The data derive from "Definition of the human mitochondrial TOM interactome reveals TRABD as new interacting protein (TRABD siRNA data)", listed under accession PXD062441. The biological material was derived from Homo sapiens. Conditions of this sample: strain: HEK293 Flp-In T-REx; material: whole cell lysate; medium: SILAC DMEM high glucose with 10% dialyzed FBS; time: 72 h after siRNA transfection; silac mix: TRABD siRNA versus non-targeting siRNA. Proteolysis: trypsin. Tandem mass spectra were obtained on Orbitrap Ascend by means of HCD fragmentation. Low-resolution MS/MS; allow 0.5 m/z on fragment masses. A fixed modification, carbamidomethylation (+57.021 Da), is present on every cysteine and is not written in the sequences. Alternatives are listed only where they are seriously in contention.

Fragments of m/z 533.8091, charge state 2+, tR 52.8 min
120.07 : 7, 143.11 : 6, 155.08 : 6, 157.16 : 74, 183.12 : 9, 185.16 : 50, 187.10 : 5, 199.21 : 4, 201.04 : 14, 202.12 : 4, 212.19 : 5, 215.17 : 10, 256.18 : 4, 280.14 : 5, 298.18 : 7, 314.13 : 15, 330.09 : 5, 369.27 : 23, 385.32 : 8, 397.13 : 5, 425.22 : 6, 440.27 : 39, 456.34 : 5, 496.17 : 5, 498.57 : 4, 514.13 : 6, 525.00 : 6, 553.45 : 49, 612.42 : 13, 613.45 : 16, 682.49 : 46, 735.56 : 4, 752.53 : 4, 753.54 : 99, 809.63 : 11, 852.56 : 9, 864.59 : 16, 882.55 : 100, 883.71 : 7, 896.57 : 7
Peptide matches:
1. ALEAELAALR(+10.01) (confidence 0.99)
Molecular formula: C40[13C]6H81N9[15N]4O15
Theoretical neutral mass: 1065.6058 Da
Precursor error: -2.0 ppm
Bonds covered: 8 of 9
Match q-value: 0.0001
Protein: Alpha-internexin (INA, Q16352)
Residues: 121-130
Annotated peaks: y2 = 298.18; y3 = 369.27; y4 = 440.27; y5 = 553.45; y6 = 682.49; y7 = 753.54; y8 = 882.55; y9++ = 498.57; b3 = 314.13; b4 = 385.32; y7-H2O = 735.56; a2 = 157.16; y1 or b2 = 185.16; b9-H2O or y8-H2O = 864.59; precursor-H2O++ = 525.00; y8 iso1 = 883.71